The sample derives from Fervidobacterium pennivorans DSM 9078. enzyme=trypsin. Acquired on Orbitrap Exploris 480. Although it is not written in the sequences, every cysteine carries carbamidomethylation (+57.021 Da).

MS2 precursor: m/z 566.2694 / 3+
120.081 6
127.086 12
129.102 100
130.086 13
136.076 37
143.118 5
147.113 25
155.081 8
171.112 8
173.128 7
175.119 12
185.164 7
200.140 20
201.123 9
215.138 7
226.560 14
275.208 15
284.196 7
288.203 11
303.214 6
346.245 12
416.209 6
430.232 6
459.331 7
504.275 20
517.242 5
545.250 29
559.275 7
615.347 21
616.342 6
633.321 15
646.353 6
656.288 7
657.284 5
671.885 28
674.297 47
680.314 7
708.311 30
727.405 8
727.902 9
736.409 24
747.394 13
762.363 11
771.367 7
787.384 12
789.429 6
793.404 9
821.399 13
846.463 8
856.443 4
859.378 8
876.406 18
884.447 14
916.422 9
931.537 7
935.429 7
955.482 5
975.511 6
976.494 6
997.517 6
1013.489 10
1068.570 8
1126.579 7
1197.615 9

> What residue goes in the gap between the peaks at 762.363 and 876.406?
The separation is 114.043, consistent with asparagine (N) at residue mass 114.043.

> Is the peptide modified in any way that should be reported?
None to report.

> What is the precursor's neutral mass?
By the relation M = (m/z − 1.00728) × 3, M is 1695.786 Da.

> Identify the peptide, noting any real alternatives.
RVCEYLNEESELR
Match probability: 0.99
Other possibilities: n/a

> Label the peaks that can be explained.
* 120.081 = b2-17^2+
* 136.076 = immonium Y
* 175.119 = y1
* 288.203 = y2
* 416.209 = b3
* 504.275 = y4
* 545.250 = b4
* 633.321 = y5
* 680.314 = a5
* 708.311 = b5
* 762.363 = y6
* 793.404 = a6
* 821.399 = b6
* 859.378 = y7-17
* 876.406 = y7